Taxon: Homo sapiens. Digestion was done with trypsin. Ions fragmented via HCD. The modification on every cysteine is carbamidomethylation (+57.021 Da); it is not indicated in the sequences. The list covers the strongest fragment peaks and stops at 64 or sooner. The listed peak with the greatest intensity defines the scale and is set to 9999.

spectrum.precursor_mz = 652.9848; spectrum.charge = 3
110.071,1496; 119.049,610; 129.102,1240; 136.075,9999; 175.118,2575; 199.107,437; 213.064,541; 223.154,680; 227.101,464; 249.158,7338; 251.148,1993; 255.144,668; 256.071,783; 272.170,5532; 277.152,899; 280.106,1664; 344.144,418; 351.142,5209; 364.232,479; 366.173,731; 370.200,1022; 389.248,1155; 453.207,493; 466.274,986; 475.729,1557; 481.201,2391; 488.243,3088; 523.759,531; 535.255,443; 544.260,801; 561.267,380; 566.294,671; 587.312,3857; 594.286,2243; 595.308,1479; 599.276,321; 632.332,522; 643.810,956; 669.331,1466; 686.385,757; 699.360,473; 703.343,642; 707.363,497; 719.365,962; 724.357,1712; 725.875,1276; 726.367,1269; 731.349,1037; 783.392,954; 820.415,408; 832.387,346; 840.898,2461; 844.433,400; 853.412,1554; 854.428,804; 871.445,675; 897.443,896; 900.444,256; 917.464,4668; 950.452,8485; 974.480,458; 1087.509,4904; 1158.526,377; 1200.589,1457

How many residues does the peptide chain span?
15 amino acid residues.

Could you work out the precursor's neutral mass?
The neutral mass is 1955.933 Da, from (m/z − 1.00728) × 3.

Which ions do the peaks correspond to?
m/z 175.12: y1
m/z 466.27: y3
m/z 724.36: y5
m/z 950.45: y7
m/z 475.73: y7++
m/z 1087.51: y8
m/z 544.26: y8++
m/z 1200.59: y9
m/z 669.33: y10++
m/z 725.88: y11++
m/z 783.39: y12++
m/z 840.90: y13++
m/z 897.44: y14++
m/z 277.15: b2
m/z 535.26: y8-H2O++
m/z 832.39: y13-NH3++
m/z 249.16: a2
m/z 199.11: internal-PE-CO
m/z 223.15: internal-IH-CO
m/z 227.10: internal-PE
m/z 251.15: internal-IH
m/z 344.14: internal-LDN[Deamidated]
m/z 364.23: internal-IHL
m/z 366.17: internal-N[Deamidated]IH
m/z 481.20: internal-DN[Deamidated]IH
m/z 110.07: H immonium
m/z 136.08: Y immonium

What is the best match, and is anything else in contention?
1. YLDN[Deamidated]IHLHPEEEKYR: very high, 99%

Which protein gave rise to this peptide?
UBX domain-containing protein 6 (UBXN6, Q9BZV1), residues 181 to 195.

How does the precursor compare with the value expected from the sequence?
theoretical_mz=652.9865; error=-2.6 ppm.